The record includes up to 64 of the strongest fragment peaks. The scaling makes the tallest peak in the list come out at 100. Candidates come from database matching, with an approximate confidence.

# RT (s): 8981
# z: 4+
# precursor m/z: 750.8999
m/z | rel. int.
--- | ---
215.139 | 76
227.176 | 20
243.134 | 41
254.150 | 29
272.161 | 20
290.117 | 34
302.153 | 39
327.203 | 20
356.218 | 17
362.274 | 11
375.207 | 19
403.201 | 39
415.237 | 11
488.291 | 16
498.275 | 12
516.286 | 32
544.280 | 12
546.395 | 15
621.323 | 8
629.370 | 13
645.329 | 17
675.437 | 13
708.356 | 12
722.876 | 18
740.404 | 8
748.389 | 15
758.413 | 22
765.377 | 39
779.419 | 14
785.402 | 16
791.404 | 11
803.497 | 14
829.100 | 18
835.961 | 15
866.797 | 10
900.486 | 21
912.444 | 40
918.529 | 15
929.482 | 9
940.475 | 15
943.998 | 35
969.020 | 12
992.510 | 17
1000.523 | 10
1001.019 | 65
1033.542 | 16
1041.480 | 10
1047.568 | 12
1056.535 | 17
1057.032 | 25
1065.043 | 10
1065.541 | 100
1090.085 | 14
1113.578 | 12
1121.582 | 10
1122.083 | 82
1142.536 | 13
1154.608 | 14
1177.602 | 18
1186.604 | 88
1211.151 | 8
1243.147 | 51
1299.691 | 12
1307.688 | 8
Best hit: ITGMLLEIENSELLHM(ox)IEDQEALK(+8)AK(+8)
Confidence: 99%
Mods: oxidation on M16, a heavy SILAC label on K24 and a heavy SILAC label on K26; Elemental formula: C117[13C]12H218N28[15N]4O44S2; Mass error: +5.8 ppm; Bonds covered: 20 of 25; Protein: Polyadenylate-binding protein (pAbp, P21187); Position in protein: 591-616; Organism: Drosophila melanogaster; Measured neutral mass: 2999.570 Da
Fragment matches:
m/z 362.27: y3
m/z 546.40: y5
m/z 675.44: y6
m/z 803.50: y7
m/z 918.53: y8
m/z 1047.57: y9
m/z 1307.69: y11
m/z 722.88: y12²⁺
m/z 779.42: y13²⁺
m/z 835.96: y14²⁺
m/z 900.49: y15²⁺
m/z 944.00: y16²⁺
m/z 1001.02: y17²⁺
m/z 1065.54: y18²⁺
m/z 1122.08: y19²⁺
m/z 748.39: y19³⁺
m/z 1186.60: y20²⁺
m/z 791.40: y20³⁺
m/z 1243.15: y21²⁺
m/z 829.10: y21³⁺
m/z 1299.69: y22²⁺
m/z 866.80: y22³⁺
m/z 929.48: y24³⁺
m/z 215.14: b2
m/z 272.16: b3
m/z 403.20: b4
m/z 516.29: b5
m/z 629.37: b6
m/z 758.41: b7
m/z 969.02: y17-CH4SO²⁺
m/z 992.51: y17-NH3²⁺
m/z 1033.54: y18-CH4SO²⁺
m/z 1056.54: y18-H2O²⁺
m/z 1057.03: y18-NH3²⁺
m/z 1090.09: y19-CH4SO²⁺
m/z 1113.58: y19-NH3²⁺
m/z 1154.61: y20-CH4SO²⁺
m/z 1177.60: y20-H2O²⁺
m/z 1211.15: y21-CH4SO²⁺
m/z 254.15: b3-H2O
m/z 498.28: b5-H2O
m/z 740.40: b7-H2O
m/z 912.44: b16-NH3²⁺
m/z 375.21: a4
m/z 488.29: a5
m/z 227.18: int(LL)
m/z 243.13: int(LE)
m/z 290.12: int(TGM)
m/z 302.15: int(GML)
m/z 356.22: int(LLE)
m/z 415.24: int(GMLL)

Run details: Species: Drosophila melanogaster. Recorded for this sample: strain: S2R+; material: cells; silac mix: Hakai knockdown (heavy) vs lacZ control knockdown (light), forward. The proteins underwent trypsin digestion. Instrument: Q Exactive Plus, HCD.